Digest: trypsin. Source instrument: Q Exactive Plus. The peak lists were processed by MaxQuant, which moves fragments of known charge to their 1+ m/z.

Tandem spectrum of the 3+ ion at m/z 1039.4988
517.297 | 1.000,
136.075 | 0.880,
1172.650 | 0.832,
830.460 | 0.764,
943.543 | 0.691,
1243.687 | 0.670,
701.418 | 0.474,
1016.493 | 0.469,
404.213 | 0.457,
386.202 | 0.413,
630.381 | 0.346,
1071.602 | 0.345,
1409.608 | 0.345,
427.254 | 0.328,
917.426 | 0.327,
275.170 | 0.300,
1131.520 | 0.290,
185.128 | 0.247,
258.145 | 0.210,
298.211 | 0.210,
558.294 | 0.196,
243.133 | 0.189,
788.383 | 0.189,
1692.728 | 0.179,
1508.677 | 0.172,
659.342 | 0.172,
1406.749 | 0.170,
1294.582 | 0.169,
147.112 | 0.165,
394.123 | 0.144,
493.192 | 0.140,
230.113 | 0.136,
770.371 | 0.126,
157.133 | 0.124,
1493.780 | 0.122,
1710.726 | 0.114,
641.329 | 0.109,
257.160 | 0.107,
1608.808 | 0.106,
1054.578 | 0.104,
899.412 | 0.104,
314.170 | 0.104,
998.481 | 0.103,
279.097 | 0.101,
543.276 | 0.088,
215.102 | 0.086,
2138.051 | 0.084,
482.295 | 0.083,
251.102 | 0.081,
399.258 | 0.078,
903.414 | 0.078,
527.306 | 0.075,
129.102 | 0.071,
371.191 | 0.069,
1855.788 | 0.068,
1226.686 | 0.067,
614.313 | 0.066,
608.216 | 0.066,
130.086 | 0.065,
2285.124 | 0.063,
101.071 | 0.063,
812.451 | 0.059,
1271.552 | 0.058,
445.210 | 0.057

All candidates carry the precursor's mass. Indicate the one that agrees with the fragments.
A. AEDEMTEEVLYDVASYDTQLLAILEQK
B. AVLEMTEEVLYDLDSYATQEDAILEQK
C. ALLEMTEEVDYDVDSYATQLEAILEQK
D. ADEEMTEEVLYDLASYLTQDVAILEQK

ALLEMTEEVDYDVDSYATQLEAILEQK (C). Ion types: b and y; matched: 6 for A, 7 for B, 27 for C and 6 for D.

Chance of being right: 99%
Matched peaks: 101.071: imm(Q), 129.102: y1-H2O, 130.086: y1-NH3, 136.075: imm(Y), 147.112: y1, 157.133: a2, 185.128: b2, 215.102: int VD, 230.113: int TQ, 243.133: int LE, 251.102: int SY, 257.160: y2-H2O, 258.145: y2-NH3, 275.170: y2, 279.097: int DY, 298.211: b3, 314.170: int LEA, 371.191: int QLE, 386.202: y3-H2O, 394.123: int DYD, 399.258: a4, 404.213: y3, 427.254: b4, 493.192: int VDYD, 517.297: y4, 558.294: b5, 630.381: y5, 641.329: b6-H2O, 659.342: b6, 701.418: y6, 770.371: b7-H2O, 788.383: b7, 812.451: y7-H2O, 830.460: y7, 899.412: b8-H2O, 917.426: b8, 943.543: y8, 998.481: b9-H2O, 1016.493: b9, 1054.578: y9-NH3, 1071.602: y9, 1131.520: b10, 1172.650: y10, 1243.687: y11, 1294.582: b11, 1406.749: y12, 1409.608: b12, 1493.780: y13, 1508.677: b13, 1608.808: y14, 1692.728: b15-H2O, 1710.726: b15, 1855.788: b16-H2O